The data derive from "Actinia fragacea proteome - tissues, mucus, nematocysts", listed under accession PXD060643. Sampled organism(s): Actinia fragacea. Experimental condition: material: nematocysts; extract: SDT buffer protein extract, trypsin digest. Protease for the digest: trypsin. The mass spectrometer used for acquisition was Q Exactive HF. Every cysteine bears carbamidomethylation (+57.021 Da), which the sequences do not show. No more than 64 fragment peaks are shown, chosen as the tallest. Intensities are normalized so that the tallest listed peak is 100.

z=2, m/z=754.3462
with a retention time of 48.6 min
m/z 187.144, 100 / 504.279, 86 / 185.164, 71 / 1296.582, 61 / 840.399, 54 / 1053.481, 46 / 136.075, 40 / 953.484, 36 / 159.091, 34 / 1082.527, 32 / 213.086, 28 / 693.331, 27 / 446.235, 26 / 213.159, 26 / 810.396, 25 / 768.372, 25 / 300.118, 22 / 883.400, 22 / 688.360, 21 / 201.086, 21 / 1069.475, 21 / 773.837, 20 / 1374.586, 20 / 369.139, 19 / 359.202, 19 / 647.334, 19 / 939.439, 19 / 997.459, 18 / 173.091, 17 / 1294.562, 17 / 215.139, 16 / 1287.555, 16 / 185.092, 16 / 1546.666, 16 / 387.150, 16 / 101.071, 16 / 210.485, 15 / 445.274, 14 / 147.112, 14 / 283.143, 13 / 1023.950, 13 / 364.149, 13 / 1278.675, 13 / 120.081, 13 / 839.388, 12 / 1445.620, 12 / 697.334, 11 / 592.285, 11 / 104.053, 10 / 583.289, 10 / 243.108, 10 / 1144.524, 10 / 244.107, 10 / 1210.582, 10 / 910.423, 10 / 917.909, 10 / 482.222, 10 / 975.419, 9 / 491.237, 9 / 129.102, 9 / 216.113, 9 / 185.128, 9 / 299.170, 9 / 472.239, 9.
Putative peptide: AEYFSAGYDPPYK
Chance of being right: 90%
Calculated monoisotopic mass: 1506.6667 Da
Explained intensity: 19%
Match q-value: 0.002
From protein: Heme-binding protein 1 (LOC116293997, A0A6P8HXH4)
Protein positions: 174-186
Observed mass: 1506.678 Da
Annotation:
- 120.081: immonium F
- 129.102: y1-H2O
- 136.075: immonium Y
- 147.112: y1
- 173.091: a2
- 201.086: b2
- 364.149: b3
- 504.279: y4
- 839.388: y7
- 910.423: y8
- 997.459: y9
- 1144.524: y10
Probable second peptide in the scan: LANQELFTTAGGMR (2+, m/z 754.88): b2 185.128, b3 299.170, y5 491.237, y6 592.285, y7 693.331, y8 840.399, y9 953.484, y10 1082.527, y11 1210.582